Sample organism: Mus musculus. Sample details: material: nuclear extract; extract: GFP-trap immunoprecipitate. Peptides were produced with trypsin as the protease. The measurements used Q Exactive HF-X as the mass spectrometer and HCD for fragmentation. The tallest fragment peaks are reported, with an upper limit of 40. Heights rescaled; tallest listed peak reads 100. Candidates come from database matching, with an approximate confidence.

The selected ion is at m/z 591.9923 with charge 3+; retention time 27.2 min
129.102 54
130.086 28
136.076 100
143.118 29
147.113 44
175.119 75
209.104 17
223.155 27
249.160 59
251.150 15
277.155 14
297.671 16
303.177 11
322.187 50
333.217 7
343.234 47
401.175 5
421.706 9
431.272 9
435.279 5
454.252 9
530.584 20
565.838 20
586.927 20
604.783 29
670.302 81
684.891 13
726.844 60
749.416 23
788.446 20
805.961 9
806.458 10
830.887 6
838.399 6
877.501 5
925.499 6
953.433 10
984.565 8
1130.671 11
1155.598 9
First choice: YLETHPRPPKPDPVK
Probability: 0.99
Molecular formula: C82H128N22O22 | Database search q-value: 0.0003 | Measured neutral mass: 1772.955 Da
Fragment ions: 136.076 is immonium Y, 249.160 is a2, 129.102 is y1-H2O, 343.234 is y3, 147.113 is y1, 130.086 is y1-NH3, 749.416 is y13(2+), 565.838 is y10(2+), 277.155 is b2, 684.891 is y12(2+), 1130.671 is y10, 806.458 is y14(2+) iso1, 805.961 is y14(2+)